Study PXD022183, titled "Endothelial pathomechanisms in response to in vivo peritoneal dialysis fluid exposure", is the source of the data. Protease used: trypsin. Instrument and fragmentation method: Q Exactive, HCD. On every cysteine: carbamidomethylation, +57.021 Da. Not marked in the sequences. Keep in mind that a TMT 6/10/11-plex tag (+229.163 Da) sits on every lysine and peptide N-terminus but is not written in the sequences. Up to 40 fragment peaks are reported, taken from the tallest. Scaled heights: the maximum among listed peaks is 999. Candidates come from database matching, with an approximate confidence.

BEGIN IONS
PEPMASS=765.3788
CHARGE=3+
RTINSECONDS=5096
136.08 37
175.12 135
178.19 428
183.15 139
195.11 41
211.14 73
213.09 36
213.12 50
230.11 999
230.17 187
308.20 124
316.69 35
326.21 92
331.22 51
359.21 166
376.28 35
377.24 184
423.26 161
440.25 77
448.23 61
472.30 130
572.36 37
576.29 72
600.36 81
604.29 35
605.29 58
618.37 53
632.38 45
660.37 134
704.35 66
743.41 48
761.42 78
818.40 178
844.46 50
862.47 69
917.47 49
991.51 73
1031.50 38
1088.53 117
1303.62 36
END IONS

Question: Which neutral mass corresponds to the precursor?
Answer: 2293.115 Da, i.e. (m/z − 1.00728) × 3.

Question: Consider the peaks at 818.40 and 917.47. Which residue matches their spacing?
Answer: Observed 99.07, residue mass 99.07, matched to valine (V).

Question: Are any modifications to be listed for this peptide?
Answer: No modifications to list.

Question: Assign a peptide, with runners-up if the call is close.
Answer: FPWTTENTGNVNQQCIR, probability 99%

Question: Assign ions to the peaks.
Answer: intact tag 230.17, b1 377.24, y6 818.40, y1 175.12, b3 660.37, y9 1088.53, b4 761.42, b6 991.51, y4 576.29, b5 862.47, y5 704.35, y3 448.23, b5-H2O 844.46, y7 917.47, b4-H2O 743.41, a3 632.38, y8 1031.50, y11 1303.62

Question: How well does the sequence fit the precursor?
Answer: theoretical_mz=765.3777; error=+1.4 ppm.

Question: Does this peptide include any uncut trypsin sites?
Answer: Missed sites: 0.

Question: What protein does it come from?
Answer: cGMP-specific 3',5'-cyclic phosphodiesterase (PDE5A, O76074), residues 433 to 449.